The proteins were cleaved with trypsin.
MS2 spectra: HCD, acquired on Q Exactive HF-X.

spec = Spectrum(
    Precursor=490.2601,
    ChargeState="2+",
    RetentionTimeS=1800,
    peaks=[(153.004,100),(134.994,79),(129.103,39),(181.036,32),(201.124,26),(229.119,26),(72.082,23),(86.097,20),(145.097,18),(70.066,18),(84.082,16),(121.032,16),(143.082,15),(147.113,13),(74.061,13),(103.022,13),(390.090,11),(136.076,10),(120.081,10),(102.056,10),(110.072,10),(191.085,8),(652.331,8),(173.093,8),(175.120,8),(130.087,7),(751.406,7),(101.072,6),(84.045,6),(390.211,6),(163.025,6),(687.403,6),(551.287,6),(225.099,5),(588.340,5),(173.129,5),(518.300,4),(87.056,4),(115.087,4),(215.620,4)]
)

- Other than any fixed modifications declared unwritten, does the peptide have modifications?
  Yes. Mods: oxidation on M7.

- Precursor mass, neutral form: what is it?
  978.506 Da [(m/z − 1.00728) × 2].

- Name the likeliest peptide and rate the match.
  VEVTGSM(ox)LK
Estimated probability: 0.99

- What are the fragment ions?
  147.113 y1+ | 551.287 y5+ | 652.331 y6+ | 751.406 y7+ | 229.119 b2+ | 129.103 y1-H2O+ | 130.087 y1-NH3+ | 390.211 y3-NH3+ | 588.340 y6-CH4SO+ | 687.403 y7-CH4SO+ | 201.124 a2+ | 72.082 imm(V) | 74.061 imm(T) | 84.045 imm(E-H2O) | 84.082 imm(K-NH3) | 86.097 imm(L/I) | 102.056 imm(E)

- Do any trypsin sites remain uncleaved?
  No missed sites.

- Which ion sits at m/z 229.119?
  The m/z 229.119 peak is b2+, meaning the first 2 residues (VE), charge 1+.

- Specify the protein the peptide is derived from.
  CS domain-containing protein (Esi_0000_0477, D8LBI6), residues 107 to 115.